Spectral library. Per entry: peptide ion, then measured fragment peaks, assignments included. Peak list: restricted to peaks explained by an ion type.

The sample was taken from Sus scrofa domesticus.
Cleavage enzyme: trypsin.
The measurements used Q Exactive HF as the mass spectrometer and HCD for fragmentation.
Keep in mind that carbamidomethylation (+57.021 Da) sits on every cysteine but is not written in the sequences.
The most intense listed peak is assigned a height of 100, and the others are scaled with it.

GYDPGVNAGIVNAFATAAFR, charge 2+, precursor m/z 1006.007
(1675.876 12%) (y17)
(1578.839 9%) (y16)
(1422.754 100%) (y14)
(1405.735 10%) (y14-NH3)
(1308.709 51%) (y13)
(1237.671 88%) (y12)
(1180.645 20%) (y11)
(1067.565 83%) (y10)
(968.496 54%) (y9)
(854.449 25%) (y8)
(838.951 33%) (y17^2 iso1)
(838.454 25%) (y17^2)
(829.946 10%) (y17-NH3^2)
(783.414 25%) (y7)
(774.348 9%) (b8)
(636.348 24%) (y6)
(589.260 29%) (b6)
(565.313 15%) (y5)
(496.250 11%) (internal PGVNAG)
(490.192 8%) (b5)
(464.264 9%) (y4)
(439.231 18%) (internal PGVNA)
(393.226 11%) (y3)
(369.180 11%) (internal DPGV)
(368.194 25%) (internal PGVN)
(336.120 11%) (b3)
(322.187 8%) (y2)
(270.109 10%) (internal DPG)
(254.150 22%) (internal PGV)
(243.109 11%) (internal NAG)
(213.088 13%) (internal DP)
(193.098 14%) (a2)
(175.119 25%) (y1)
(155.082 33%) (internal PG)
Estimated confidence: 99%

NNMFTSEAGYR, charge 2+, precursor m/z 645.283
(1061.472 23%) (y9)
(930.431 62%) (y8)
(912.420 5%) (y8-H2O)
(783.363 60%) (y7)
(765.355 3%) (y7-H2O)
(682.315 30%) (y6)
(595.283 10%) (y5)
(466.241 24%) (y4)
(449.214 4%) (y4-NH3)
(395.202 8%) (y3)
(378.177 3%) (y3-NH3)
(360.133 31%) (b3)
(343.107 21%) (b3-NH3)
(342.122 3%) (b3-H2O)
(338.183 2%) (y2)
(332.139 3%) (a3)
(321.157 3%) (y2-NH3)
(279.114 2%) (internal MF)
(251.121 5%) (internal MF-CO)
(249.123 2%) (internal FT)
(246.091 3%) (internal NM)
(229.093 100%) (b2)
(218.096 4%) (internal NM-CO)
(212.067 37%) (b2-NH3)
(211.083 3%) (b2-H2O)
(201.099 8%) (a2)
(175.119 15%) (y1)
(158.092 4%) (y1-NH3)
(136.076 6%) (imm(Y))
(120.081 15%) (imm(F))
(104.053 17%) (imm(M))
Estimated confidence: 99%

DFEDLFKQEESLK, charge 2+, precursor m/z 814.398
(1236.642 14%) (y10)
(1121.620 10%) (y9)
(1008.537 31%) (y8)
(861.464 27%) (y7)
(756.878 10%) (y12^2)
(733.370 23%) (y6)
(715.364 13%) (y6-H2O)
(605.319 13%) (y5)
(561.315 9%) (y9^2)
(507.174 33%) (b4)
(476.273 12%) (y4)
(392.146 21%) (b3)
(347.229 14%) (y3)
(263.103 49%) (b2)
(260.198 13%) (y2)
(235.108 100%) (a2)
(147.113 28%) (y1)
(130.087 19%) (y1-NH3)
(129.103 42%) (y1-H2O)
(120.081 35%) (imm(F))
Estimated confidence: 99%

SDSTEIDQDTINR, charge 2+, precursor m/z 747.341
(1291.621 6%) (y11)
(1204.578 11%) (y10)
(1103.534 32%) (y9)
(1085.529 6%) (y9-H2O)
(974.491 70%) (y8)
(957.463 5%) (y8-NH3)
(956.481 3%) (y8-H2O)
(861.407 100%) (y7)
(844.383 8%) (y7-NH3)
(729.355 11%) (y6-NH3)
(728.367 4%) (y6-H2O)
(618.322 26%) (y5)
(520.190 11%) (b5)
(503.295 42%) (y4)
(502.179 21%) (b5-H2O)
(460.170 4%) (internal DQDT)
(402.246 11%) (y3)
(391.147 5%) (b4)
(373.136 22%) (b4-H2O)
(345.139 6%) (internal QDT)
(327.131 4%) (internal QDT-H2O)
(318.130 10%) (internal STE)
(300.119 21%) (internal STE-H2O)
(290.098 13%) (b3)
(289.163 22%) (y2)
(272.134 7%) (y2-NH3)
(272.088 22%) (b3-H2O)
(244.092 5%) (internal DQ)
(231.098 16%) (internal TE)
(215.140 5%) (internal TI)
(213.087 5%) (internal TE-H2O)
(203.103 5%) (internal TE-CO)
(203.067 44%) (b2)
(197.129 3%) (internal TI-H2O)
(189.087 6%) (internal ST)
(175.119 18%) (y1)
(175.072 14%) (a2)
(171.077 19%) (internal ST-H2O)
(161.092 5%) (internal ST-CO)
Estimated confidence: 99%

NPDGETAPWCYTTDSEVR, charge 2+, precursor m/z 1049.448
(1886.801 2%) (y16)
(1771.765 7%) (y15)
(1714.740 2%) (y14)
(1585.698 14%) (y13)
(1484.649 17%) (y12)
(1413.611 100%) (y11)
(1396.595 4%) (y11-NH3)
(1395.596 3%) (y11-H2O)
(1316.558 6%) (y10)
(1130.479 15%) (y9)
(970.447 12%) (y8)
(807.384 10%) (y7)
(707.310 8%) (y11^2)
(706.336 6%) (y6)
(685.278 8%) (b7)
(668.257 8%) (b7-NH3)
(667.268 8%) (b7-H2O)
(614.240 6%) (b6)
(605.295 4%) (y5)
(597.218 6%) (b6-NH3)
(596.232 7%) (b6-H2O)
(571.237 5%) (internal PDGETA)
(513.194 9%) (b5)
(500.201 3%) (internal PDGET)
(496.167 7%) (b5-NH3)
(495.183 2%) (b5-H2O)
(490.262 21%) (y4)
(485.198 3%) (a5)
(444.169 4%) (internal PWC)
(399.151 15%) (internal PDGE)
(384.151 4%) (b4)
(367.125 5%) (b4-NH3)
(327.131 3%) (b3)
(310.102 6%) (b3-NH3)
(309.119 6%) (b3-H2O)
(274.187 9%) (y2)
(270.108 6%) (internal PDG)
(213.087 5%) (internal PD)
(212.103 7%) (b2)
(195.076 6%) (b2-NH3)
(184.108 2%) (a2)
Estimated confidence: 99%